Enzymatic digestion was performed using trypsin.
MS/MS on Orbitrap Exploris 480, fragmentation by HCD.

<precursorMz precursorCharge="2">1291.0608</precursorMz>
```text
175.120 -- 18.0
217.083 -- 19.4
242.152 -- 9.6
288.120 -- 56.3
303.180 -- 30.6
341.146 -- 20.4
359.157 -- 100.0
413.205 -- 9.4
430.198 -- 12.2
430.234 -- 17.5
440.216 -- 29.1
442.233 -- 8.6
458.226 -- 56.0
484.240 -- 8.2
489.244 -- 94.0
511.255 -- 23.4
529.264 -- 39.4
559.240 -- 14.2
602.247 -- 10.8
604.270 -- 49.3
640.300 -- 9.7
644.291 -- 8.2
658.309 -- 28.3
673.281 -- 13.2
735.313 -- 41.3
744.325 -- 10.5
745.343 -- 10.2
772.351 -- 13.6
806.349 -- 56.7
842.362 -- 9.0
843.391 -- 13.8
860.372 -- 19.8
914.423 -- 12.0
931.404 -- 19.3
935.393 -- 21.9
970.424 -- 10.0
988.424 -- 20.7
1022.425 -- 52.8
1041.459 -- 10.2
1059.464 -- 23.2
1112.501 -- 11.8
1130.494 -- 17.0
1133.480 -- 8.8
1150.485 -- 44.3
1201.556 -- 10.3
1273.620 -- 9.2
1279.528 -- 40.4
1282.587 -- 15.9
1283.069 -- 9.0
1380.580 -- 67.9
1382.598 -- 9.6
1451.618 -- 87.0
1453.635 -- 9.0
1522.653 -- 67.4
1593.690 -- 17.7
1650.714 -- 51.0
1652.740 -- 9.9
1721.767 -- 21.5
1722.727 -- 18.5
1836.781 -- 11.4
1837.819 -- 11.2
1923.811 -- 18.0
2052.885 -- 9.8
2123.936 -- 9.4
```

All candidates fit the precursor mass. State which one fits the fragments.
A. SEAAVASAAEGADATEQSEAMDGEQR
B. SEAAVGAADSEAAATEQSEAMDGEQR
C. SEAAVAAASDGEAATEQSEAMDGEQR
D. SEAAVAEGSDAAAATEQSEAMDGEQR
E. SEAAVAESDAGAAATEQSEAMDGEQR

Option E. The b and y ion matches total 19 for A, 24 for B, 21 for C, 25 for D and 29 for E.

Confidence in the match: 0.99
Identified fragments:
ion	m/z
y1	175.120
y2	303.180
y4	489.244
y5	604.270
y6	735.313
y7	806.349
y8	935.393
y9	1022.425
y10	1150.485
y11	1279.528
y12	1380.580
y13	1451.618
y14	1522.653
y15	1593.690
y16	1650.714
y18	1836.781
y19	1923.811
b2	217.083
b3	288.120
b4	359.157
b5	458.226
b6	529.264
b7	658.309
b8	745.343
b9	860.372
b10	931.404
b11	988.424
b12	1059.464
b13	1130.494
b4-H2O	341.146
b5-H2O	440.216
b6-H2O	511.255
b7-H2O	640.300
b9-H2O	842.362
b11-H2O	970.424
b12-H2O	1041.459
b13-H2O	1112.501
a5	430.234
int(AAV)	242.152
int(ATEQ)	430.198